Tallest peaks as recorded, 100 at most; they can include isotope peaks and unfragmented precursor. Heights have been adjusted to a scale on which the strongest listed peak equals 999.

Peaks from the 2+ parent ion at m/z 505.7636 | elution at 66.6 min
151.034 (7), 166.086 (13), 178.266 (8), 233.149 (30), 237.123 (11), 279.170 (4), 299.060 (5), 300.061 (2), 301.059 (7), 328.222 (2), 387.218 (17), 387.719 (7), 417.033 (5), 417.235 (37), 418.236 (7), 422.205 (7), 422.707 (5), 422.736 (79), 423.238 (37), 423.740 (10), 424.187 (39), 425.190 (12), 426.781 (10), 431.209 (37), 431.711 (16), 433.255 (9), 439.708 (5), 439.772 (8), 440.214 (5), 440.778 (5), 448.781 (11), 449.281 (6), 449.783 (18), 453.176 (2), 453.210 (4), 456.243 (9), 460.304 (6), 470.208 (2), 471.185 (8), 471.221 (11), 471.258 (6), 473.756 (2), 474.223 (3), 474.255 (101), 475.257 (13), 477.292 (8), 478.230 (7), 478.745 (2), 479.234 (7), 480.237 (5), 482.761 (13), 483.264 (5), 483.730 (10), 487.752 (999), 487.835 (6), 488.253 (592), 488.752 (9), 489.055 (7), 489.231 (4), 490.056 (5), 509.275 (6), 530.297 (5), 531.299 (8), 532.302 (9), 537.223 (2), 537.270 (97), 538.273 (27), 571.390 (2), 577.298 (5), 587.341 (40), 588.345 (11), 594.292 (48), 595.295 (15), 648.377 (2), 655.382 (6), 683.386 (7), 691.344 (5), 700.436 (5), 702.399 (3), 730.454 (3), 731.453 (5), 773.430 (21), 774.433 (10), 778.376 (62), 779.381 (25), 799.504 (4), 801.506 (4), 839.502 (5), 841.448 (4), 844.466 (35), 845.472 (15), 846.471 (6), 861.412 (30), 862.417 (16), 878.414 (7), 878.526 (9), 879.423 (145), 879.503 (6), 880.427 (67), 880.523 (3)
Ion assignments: y2 +TL (233.149) | y4 +PS (417.235) | y5 +G (474.255) | y6 +L (587.341) | b3 +YPY (424.187) | b4 +L (537.270) | b5 +G (594.292) | b6 +P (691.344) | b7 +S (778.376) | b8 +T (879.423) | y5-H2O (456.243) | b8-H2O (861.412) | a4 (509.275) | y4 M+1 (418.236) | b3 M+1 (425.190) | y5 M+1 (475.257) | b4 M+1 (538.273) | y6 M+1 (588.345) | b5 M+1 (595.295) | b7 M+1 (779.381) | b8-H2O M+1 (862.417) | b8 M+1 (880.427)
Suggested sequence: YPYLGPSTL
Conf.: 0.99
Modifications: none
Elemental formula: C49H71N9O14
Calculated mass: 1009.5120 Da
Matched intensity: 27%
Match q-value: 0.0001
Residues the ladder does not order: Y1-Y3

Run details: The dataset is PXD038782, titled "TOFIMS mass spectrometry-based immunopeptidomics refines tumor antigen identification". The sample derives from Homo sapiens. The analysis was done without digesting the sample with a protease. The data were collected using CID fragmentation.